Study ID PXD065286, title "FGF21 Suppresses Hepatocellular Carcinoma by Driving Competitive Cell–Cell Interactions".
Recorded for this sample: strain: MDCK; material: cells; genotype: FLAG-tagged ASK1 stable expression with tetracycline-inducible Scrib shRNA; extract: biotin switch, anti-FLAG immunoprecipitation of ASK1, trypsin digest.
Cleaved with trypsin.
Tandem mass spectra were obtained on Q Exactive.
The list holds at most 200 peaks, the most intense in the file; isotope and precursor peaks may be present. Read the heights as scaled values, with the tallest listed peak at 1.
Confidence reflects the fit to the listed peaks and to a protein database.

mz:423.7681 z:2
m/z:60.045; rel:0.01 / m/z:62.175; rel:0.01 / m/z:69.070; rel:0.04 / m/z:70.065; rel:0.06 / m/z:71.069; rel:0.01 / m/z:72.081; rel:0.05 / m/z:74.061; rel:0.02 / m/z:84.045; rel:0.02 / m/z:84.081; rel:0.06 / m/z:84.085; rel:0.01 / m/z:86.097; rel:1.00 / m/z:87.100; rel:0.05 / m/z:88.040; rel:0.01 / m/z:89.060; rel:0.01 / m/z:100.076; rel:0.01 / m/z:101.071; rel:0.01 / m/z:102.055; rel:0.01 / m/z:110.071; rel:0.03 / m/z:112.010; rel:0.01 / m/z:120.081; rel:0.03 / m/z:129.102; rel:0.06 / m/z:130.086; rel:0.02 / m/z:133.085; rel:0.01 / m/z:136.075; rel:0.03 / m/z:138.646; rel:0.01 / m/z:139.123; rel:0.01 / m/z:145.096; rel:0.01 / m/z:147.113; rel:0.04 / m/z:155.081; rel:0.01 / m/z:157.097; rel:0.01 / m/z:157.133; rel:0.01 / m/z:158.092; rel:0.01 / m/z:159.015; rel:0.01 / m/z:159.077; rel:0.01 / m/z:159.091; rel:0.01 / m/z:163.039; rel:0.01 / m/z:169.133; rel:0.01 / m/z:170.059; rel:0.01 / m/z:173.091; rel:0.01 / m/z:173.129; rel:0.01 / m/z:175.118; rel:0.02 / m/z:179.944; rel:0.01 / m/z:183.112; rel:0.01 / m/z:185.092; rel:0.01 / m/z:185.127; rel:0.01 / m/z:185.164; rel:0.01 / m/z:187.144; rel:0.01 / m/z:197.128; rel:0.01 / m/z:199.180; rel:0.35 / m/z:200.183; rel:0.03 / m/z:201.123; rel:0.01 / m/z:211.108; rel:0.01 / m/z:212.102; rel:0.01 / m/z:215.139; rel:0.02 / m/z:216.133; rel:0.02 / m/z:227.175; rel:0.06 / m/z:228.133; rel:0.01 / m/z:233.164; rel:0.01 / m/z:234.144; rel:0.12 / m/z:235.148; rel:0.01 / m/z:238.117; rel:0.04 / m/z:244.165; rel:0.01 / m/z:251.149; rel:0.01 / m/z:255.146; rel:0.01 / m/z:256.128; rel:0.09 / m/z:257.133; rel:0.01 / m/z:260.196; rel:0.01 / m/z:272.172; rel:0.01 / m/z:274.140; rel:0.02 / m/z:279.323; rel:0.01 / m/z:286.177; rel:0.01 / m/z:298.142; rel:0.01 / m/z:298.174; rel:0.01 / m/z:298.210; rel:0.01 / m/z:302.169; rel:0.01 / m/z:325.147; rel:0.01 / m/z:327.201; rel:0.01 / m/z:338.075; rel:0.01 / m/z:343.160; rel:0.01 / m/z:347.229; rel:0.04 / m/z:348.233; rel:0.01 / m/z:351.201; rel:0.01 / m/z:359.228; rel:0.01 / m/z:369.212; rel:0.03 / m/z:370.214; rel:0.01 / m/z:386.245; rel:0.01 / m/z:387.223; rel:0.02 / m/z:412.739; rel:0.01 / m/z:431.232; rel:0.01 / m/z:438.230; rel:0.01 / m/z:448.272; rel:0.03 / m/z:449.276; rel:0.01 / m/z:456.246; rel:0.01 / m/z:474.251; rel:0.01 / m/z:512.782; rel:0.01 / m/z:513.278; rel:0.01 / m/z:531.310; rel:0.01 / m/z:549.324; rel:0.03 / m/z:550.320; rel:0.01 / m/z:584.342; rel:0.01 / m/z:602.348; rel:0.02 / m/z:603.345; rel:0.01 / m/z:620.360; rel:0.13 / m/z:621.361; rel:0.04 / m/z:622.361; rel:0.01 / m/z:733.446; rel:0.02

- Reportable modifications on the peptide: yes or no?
  No, nothing to report.

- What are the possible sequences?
  IIATTLSK
Certainty: secure, 99%
Alternative assignments: none close

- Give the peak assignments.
  60.045 Imm-S | 74.061 Imm-T | 84.081 Imm-K-NH3 | 86.097 Imm-L/I | 87.100 Imm-L/I isotope | 129.102 y1-H2O | 130.086 y1-NH3 | 145.096 int(AT-CO) | 147.113 y1 | 155.081 int(AT-H2O) | 157.133 int(IA-CO) | 173.091 int(AT) | 173.129 int(LS-CO) | 183.112 int(LS-H2O) | 185.127 int(IA) | 187.144 int(TL-CO) | 197.128 int(TL-H2O) | 199.180 a2 | 200.183 a2 isotope | 201.123 int(LS) | 215.139 int(TL) | 216.133 y2-H2O | 227.175 b2 | 234.144 y2 | 235.148 y2 isotope | 256.128 int(ATT-H2O) | 257.133 int(ATT-H2O) isotope | 274.140 int(ATT) | 286.177 int(IAT) | 298.210 b3 | 302.169 y6-NH3^2+ | 347.229 y3 | 348.233 y3 isotope | 387.223 int(IATT) | 448.272 y4 | 449.276 y4 isotope | 531.310 y5-H2O | 549.324 y5 | 602.348 y6-H2O | 603.345 y6-H2O isotope | 620.360 y6 | 621.361 y6 isotope | 622.361 y6 2nd isotope | 733.446 y7

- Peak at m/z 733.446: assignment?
  At m/z 733.446: y7, corresponding to the last 7 residues (IATTLSK), charge 1+.

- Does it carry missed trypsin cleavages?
  No missed cleavages.

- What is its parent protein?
  mitogen-activated protein kinase kinase kinase (MAP3K5, A0A8C0M897), residues 1097 to 1104.